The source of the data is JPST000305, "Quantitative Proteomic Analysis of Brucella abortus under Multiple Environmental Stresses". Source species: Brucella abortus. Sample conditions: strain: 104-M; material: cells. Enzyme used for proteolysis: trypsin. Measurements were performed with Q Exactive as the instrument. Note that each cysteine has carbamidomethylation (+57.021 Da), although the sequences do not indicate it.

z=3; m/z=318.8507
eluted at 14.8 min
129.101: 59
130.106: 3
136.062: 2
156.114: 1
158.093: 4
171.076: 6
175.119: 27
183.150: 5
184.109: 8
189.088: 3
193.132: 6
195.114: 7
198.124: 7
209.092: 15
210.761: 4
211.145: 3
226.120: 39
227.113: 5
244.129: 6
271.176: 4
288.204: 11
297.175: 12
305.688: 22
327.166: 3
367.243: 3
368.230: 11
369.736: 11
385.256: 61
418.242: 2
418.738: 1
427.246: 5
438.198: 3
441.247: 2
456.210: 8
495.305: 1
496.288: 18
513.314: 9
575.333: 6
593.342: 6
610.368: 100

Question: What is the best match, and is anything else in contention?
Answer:
1. TDKPQPLR, very high

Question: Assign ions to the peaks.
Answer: y1-NH3 at 158.093 | y1 at 175.119 | internal PL-CO at 183.150 | a2 at 189.088 | y3(2+) at 193.132 | internal PQ-CO at 198.124 | internal PL at 211.145 | internal PQ at 226.120 | internal DK at 244.129 | y2-NH3 at 271.176 | y2 at 288.204 | y5-NH3(2+) at 297.175 | y5(2+) at 305.688 | b3-H2O at 327.166 | y3-H2O at 367.243 | y3-NH3 at 368.230 | y6(2+) at 369.736 | y3 at 385.256 | y7-H2O(2+) at 418.242 | y7-NH3(2+) at 418.738 | y7(2+) at 427.246 | y4-H2O at 495.305 | y4-NH3 at 496.288 | y4 at 513.314 | y5-NH3 at 593.342 | y5 at 610.368

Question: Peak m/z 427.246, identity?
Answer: The peak at m/z 427.246 comes from y7(2+), that is, the last 7 residues (DKPQPLR), charge 2+.

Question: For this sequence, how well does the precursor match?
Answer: Computed m/z 318.8504, giving +0.9 ppm error.

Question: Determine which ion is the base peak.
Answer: It is y5 at m/z 610.368: the last 5 residues (PQPLR), charge 1+.